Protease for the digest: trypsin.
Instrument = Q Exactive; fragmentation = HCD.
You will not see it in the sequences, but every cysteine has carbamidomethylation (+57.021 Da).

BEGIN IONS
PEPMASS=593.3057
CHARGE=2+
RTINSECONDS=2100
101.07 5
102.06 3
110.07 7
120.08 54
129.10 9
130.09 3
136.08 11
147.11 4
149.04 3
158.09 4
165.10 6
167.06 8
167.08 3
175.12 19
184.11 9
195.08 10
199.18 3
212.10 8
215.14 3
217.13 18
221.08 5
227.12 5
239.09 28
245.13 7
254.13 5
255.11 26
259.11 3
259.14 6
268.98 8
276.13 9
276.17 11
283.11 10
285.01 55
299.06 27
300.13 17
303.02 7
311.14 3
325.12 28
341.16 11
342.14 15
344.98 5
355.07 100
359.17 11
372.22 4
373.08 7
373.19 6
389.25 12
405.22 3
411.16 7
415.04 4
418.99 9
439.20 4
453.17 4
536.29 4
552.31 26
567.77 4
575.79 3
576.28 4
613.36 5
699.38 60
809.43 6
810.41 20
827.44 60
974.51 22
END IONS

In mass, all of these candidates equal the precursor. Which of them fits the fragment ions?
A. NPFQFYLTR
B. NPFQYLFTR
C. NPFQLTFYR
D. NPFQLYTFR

A; NPFQFYLTR. Compare the matched b and y ions: 10 for A, 8 for B, 7 for C and 7 for D.

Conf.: confident
Ion assignments: Imm-Q (101.07); Imm-F (120.08); Imm-Y (136.08); y1-NH3+ (158.09); y1+ (175.12); a2+ (184.11); b2-NH3+ (195.08); b2+ (212.10); int. LT (215.14); int. PF-CO (217.13); int. PF (245.13); y2-NH3+ (259.14); int. FQ (276.13); y2+ (276.17); int. FY (311.14); b3-H2O+ (341.16); b3-NH3+ (342.14); b3+ (359.17); y3-NH3+ (372.22); int. PFQ (373.19); y3+ (389.25); y6-H2O++ (405.22); int. QFY (439.20); y8++ (536.29); y4+ (552.31); y5+ (699.38); y6-H2O+ (809.43); y6-NH3+ (810.41); y6+ (827.44); y7+ (974.51)